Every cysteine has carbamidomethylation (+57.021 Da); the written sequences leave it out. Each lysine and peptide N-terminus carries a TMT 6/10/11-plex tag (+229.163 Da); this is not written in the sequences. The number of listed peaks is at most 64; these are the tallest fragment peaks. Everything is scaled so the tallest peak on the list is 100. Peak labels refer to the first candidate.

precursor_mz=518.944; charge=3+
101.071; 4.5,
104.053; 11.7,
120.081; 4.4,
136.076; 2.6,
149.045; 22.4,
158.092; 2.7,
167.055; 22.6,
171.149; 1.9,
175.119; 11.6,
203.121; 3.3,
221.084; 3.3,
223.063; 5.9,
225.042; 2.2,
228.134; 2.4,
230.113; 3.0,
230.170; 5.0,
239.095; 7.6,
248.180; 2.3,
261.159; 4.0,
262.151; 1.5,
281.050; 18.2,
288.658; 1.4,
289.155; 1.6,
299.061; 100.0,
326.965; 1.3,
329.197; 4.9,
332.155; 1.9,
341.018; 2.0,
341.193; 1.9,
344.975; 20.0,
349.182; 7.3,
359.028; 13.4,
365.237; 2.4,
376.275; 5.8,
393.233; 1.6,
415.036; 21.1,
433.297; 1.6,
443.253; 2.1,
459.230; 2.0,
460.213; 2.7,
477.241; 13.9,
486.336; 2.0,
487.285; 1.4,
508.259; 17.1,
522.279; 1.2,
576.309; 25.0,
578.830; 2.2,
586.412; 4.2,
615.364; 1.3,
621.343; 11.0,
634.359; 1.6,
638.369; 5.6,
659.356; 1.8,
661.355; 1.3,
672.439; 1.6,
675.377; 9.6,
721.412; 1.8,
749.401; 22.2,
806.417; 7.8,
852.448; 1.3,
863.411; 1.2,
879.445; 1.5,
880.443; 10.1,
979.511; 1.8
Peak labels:
ion	m/z
Q immonium	101.07
M immonium	104.05
Y immonium	136.08
y1-NH3	158.09
y1	175.12
cleaved tag	230.17
y2	262.15
y5++	288.66
y3-NH3	332.16
y3	349.18
a1	365.24
b1	393.23
y4-H2O	459.23
y4-NH3	460.21
y4	477.24
b2	508.26
y5	576.31
b3	621.34
y6	675.38
a4	721.41
b4	749.40
y7	806.42
a5	852.45
b5-NH3	863.41
b5	880.44
b6	979.51
Rank 1: YDLQMVVQSSR
Conf.: 0.99
PTMs: only the fixed ones
Calculated monoisotopic mass: 1553.8075 Da
Cleavages seen: 10 of 10
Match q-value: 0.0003
Observed mass: 1553.810 Da

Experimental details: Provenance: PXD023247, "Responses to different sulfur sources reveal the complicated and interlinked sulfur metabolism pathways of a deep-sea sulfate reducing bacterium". The biological source of the sample is Oceanidesulfovibrio marinus. The sample: run type: fraction series; strain: CS1; material: cells. Protein digestion was performed with trypsin. Tandem mass spectra were obtained on Q Exactive Plus by means of HCD fragmentation.